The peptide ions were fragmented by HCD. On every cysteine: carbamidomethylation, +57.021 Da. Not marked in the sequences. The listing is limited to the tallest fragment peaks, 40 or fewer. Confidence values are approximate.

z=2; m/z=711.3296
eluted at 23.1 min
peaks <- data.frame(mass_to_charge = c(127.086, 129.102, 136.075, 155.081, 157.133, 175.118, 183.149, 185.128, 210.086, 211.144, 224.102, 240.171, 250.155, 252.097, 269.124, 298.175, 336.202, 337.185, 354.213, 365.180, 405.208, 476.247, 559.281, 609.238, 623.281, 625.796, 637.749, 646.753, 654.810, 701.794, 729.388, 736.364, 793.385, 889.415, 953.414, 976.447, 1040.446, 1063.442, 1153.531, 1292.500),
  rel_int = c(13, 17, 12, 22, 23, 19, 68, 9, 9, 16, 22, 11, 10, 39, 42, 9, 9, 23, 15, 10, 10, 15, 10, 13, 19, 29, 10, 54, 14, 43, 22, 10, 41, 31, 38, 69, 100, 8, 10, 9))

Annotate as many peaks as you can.
* 175.118 = y1 +R
* 405.208 = y3 +TE
* 476.247 = y4 +A
* 623.281 = y5 +M(+15.99)
* 736.364 = y6 +I
* 793.385 = y7 +G
* 953.414 = y8 +C
* 1040.446 = y9 +S
* 1153.531 = y10 +I
* 625.796 = y11^2 +P
* 269.124 = b3 +NGP
* 559.281 = y5-64
* 729.388 = y7-64
* 889.415 = y8-64
* 976.447 = y9-64
* 252.097 = b3-17
* 365.180 = b4-17
* 127.086 = internal GP-28
* 155.081 = internal GP
* 183.149 = internal PI-28
* 211.144 = internal PI
* 298.175 = internal PIS

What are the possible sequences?
NGPISCGIM(+15.99)ATER, probability 99%

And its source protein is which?
Cathepsin Z (CTSZ, Q9UBR2), residues 209 to 221.

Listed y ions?
y1, y3, y4, y5, y6, y7, y8, y9, y10 and y11.